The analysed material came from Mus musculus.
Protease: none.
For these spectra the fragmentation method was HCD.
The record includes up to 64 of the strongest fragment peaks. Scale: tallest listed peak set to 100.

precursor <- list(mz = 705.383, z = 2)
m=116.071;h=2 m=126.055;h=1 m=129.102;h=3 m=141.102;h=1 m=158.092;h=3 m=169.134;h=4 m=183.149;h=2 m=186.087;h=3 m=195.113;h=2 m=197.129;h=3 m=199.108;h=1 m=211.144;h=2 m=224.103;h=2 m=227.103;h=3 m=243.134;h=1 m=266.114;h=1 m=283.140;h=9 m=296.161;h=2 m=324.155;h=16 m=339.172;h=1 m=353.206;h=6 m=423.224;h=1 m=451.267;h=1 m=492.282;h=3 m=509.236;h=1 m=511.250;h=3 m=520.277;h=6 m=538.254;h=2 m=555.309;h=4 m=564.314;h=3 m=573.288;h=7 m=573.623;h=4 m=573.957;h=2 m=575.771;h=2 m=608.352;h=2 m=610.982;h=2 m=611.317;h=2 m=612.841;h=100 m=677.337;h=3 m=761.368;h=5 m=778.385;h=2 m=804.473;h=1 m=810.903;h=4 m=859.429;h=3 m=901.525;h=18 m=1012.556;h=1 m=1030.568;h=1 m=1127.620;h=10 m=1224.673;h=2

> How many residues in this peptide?
Residues: 14.

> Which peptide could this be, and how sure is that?
NAPPEPVPPPRAAP
P(correct): 99%
Alternative assignments: n/a

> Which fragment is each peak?
116.071 (y1), 158.092 (a2), 169.134 (PV-CO internal), 186.087 (b2), 195.113 (PP internal), 197.129 (PV internal), 199.108 (PE-CO internal), 227.103 (PE internal), 266.114 (b3-NH3), 283.140 (b3), 324.155 (PPE internal), 353.206 (y7²⁺), 423.224 (PEPV internal), 451.267 (y9²⁺), 509.236 (b5), 520.277 (PPEPV internal), 555.309 (y11-H2O²⁺), 564.314 (y11²⁺), 608.352 (y6), 612.841 (y12²⁺), 804.473 (y8), 901.525 (y9), 1012.556 (y10-H2O), 1030.568 (y10), 1127.620 (y11), 1224.673 (y12)

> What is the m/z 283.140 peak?
The ion at m/z 283.140 is b3, corresponding to the first 3 residues (NAP), charge 1+.